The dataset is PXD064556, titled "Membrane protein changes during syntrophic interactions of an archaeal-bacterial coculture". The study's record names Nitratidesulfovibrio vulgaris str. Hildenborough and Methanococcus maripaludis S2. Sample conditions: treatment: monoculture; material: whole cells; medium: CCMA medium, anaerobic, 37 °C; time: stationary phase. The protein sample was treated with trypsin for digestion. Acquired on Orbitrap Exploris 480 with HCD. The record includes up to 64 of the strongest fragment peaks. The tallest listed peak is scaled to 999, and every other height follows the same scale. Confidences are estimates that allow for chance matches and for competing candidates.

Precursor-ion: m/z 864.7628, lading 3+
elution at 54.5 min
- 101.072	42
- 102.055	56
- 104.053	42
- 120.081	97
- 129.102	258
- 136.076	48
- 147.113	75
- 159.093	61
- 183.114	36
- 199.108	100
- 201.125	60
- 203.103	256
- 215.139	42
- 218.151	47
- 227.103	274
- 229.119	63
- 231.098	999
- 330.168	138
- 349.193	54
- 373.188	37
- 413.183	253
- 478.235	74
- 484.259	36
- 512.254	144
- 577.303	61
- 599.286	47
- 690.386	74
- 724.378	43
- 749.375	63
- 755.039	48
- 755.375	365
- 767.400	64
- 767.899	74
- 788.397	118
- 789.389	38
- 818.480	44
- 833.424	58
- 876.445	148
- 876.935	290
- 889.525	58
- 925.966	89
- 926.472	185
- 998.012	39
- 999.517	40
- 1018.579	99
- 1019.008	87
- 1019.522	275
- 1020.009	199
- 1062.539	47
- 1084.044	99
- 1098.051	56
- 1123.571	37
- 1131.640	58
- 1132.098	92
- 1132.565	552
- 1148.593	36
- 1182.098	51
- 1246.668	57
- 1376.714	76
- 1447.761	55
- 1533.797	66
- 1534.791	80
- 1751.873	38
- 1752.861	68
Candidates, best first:
1) TEVPEWVSMSAEDIEAKIVEMAK | 99%
Elemental formula: C113H182N26O39S2; Explained intensity: 53%; Bond coverage: 17 of 22; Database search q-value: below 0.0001; Taxon: Methanococcus maripaludis; Measured neutral mass: 2591.267 Da; Order not fixed by the main ion series: T1-E2, P4-E5, S8-M9, S10-E12
Peak labels: 102.055 -> E immonium | 104.053 -> M immonium | 129.102 -> y1-H2O | 147.113 -> y1 | 159.093 -> W immonium | 201.125 -> y2-NH3 | 203.103 -> a2 | 218.151 -> y2 | 231.098 -> b2 | 330.168 -> b3 | 349.193 -> y3 | 373.188 -> int. WVS | 413.183 -> int. PEW | 478.235 -> y4 | 512.254 -> int. VPEW | 577.303 -> y5 | 599.286 -> int. PEWVS | 690.386 -> y6 | 755.039 -> y20 3+ | 767.400 -> y14 2+ | 767.899 -> y14 2+ M+1 | 818.480 -> y7 | 876.445 -> y16 2+ | 889.525 -> y8 | 925.966 -> y17 2+ | 926.472 -> y17 2+ M+1 | 1018.579 -> y9 | 1019.008 -> y18 2+ | 1131.640 -> y10 | 1246.668 -> y11 | 1533.797 -> y14 | 1534.791 -> y14 M+1 | 1751.873 -> y16